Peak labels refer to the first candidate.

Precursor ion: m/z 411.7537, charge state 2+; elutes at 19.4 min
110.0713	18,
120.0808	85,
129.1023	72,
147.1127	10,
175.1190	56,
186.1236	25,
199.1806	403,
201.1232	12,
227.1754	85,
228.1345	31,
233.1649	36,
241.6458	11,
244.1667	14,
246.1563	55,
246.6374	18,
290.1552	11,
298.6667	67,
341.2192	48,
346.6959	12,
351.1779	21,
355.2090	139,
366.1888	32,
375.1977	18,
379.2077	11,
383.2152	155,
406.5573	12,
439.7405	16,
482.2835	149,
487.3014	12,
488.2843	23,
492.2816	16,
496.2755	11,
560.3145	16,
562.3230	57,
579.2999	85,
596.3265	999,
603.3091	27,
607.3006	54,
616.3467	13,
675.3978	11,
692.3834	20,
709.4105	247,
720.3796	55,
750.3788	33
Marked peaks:
ion	m/z
y5	596.3265
a2	199.1806
y6	709.4105
y3	383.2152
y4	482.2835
y6(2+)	355.2090
b2	227.1754
y5-NH3	579.2999
y5(2+)	298.6667
y1	175.1190
y2	246.1563
b3	341.2192
y3-NH3	366.1888
int IN	228.1345
int NVH	351.1779
y6-NH3	692.3834
immonium H	110.0713
b5-NH3	560.3145
y6-NH3(2+)	346.6959
y4(2+)	241.6458
y5-NH3(2+)	290.1552
Possible identities:
1. IINVHAR (95%)
2. ILNVHAR (5%)
Molecular formula: C36H63N13O9
Monoisotopic mass: 821.4872 Da
Intensity explained: 81%
Bond coverage: 6 of 6
Measured neutral mass: 821.493 Da
Residues whose order the peaks leave open: none

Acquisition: Organisms in this study: Cellulophaga lytica and Pseudosulfitobacter pseudonitzschiae. Sample conditions: material: cells from agar colonies; medium: RMAR agar (1.2% agar). Proteins were proteolysed with trypsin. The measurements used Orbitrap Exploris 480 as the mass spectrometer and HCD for fragmentation.